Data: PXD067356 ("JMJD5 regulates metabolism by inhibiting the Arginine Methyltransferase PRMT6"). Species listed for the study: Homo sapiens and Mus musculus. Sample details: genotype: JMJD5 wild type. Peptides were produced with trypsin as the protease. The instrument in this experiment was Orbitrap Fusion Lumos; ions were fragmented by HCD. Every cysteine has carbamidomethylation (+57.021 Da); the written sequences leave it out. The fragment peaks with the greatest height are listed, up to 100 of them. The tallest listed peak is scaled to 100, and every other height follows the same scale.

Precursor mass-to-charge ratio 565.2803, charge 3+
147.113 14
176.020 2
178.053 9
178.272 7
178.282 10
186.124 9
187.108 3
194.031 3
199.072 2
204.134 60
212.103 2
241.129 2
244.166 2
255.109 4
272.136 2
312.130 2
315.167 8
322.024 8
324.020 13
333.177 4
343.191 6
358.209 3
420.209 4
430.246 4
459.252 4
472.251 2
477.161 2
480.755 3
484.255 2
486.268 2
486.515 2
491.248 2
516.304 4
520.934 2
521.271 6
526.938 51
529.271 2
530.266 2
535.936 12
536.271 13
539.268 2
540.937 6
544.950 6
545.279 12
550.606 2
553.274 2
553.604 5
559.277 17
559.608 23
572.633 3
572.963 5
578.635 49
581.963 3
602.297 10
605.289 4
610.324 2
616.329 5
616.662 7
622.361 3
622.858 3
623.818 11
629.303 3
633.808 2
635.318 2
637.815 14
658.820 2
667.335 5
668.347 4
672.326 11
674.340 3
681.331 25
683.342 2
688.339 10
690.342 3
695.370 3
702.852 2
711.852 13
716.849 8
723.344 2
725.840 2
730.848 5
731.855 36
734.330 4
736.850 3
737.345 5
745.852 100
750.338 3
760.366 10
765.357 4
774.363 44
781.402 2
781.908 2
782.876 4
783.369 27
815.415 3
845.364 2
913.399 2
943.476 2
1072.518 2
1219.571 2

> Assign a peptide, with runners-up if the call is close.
{"DRGVTRFQENASEGK": 0.99}

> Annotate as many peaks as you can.
ion	m/z
y1	147.113
y2-H2O	186.124
y2-NH3	187.108
y2	204.134
b2-NH3	255.109
b2	272.136
b3-NH3	312.130
y3-H2O	315.167
y3	333.177
b6++	343.191
y4	420.209
b8++	480.755
y5	491.248
y14+++	526.938
b5	529.271
b9-H2O++	536.271
b9++	545.279
prec-H2O+++	559.277
prec-NH3+++	559.608
b10++	602.297
y6	605.289
b11-NH3++	629.303
y11++	633.808
b11++	637.815
b6-NH3	668.347
b12-H2O++	672.326
y12-H2O++	674.340
b12++	681.331
y12++	683.342
y13-H2O++	702.852
y13++	711.852
y7	734.330
b13-H2O++	736.850
b13-NH3++	737.345
b13++	745.852
b14-H2O++	765.357
b14++	774.363
b7-NH3	815.415
y8-NH3	845.364
b8-NH3	943.476
b9-NH3	1072.518